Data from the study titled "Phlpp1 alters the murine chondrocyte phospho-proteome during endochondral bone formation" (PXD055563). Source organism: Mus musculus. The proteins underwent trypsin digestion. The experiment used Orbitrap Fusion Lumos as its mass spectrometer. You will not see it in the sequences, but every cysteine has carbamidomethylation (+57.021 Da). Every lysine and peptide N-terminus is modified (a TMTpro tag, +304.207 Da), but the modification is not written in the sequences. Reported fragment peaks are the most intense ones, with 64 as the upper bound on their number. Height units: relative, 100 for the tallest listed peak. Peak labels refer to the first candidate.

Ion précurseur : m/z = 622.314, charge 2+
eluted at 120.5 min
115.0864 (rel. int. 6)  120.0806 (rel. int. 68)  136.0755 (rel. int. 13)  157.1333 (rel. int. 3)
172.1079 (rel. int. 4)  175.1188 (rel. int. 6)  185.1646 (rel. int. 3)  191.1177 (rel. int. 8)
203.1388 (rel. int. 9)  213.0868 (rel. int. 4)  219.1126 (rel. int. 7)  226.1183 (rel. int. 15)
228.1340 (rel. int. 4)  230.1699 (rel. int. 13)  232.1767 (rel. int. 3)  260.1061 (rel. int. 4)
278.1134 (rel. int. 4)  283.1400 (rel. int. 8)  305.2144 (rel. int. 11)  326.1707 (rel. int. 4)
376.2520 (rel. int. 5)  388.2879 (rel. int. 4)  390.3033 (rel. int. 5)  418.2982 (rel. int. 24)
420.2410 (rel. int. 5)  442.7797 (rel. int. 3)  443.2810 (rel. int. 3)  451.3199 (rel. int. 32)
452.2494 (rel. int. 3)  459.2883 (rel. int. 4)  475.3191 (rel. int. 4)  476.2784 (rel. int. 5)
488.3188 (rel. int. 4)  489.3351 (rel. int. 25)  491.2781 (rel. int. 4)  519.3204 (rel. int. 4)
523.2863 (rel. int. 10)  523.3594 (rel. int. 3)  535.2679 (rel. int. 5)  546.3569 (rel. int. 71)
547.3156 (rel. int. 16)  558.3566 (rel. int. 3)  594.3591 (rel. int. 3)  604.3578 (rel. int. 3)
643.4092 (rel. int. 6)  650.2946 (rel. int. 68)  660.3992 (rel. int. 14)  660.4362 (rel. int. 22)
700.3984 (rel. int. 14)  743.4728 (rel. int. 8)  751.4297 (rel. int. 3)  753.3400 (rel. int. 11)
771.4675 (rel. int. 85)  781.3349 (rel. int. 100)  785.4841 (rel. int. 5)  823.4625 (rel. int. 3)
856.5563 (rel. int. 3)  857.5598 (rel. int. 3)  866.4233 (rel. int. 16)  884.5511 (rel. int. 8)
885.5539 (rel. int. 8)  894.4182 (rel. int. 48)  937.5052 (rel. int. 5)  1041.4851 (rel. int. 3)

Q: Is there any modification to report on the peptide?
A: The answer is no.

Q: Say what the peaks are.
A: 203.1388: y2; 420.2410: b1; 535.2679: b2; 650.2946: b3; 781.3349: b4; 894.4182: b5; 1041.4851: b6; 753.3400: a4; 866.4233: a5; 120.0806: immonium F; 305.2144: intact tag

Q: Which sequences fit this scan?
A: DDDMLFAL
Certainty: very strong
Probable second peptide in the scan: GNAIYNLLPDIISR (3+, m/z 621.69): 175.1188: y1; 476.2784: b2; 488.3188: y4; 547.3156: b3; 660.3992: b4; 700.3984: y6; 823.4625: b5; 937.5052: b6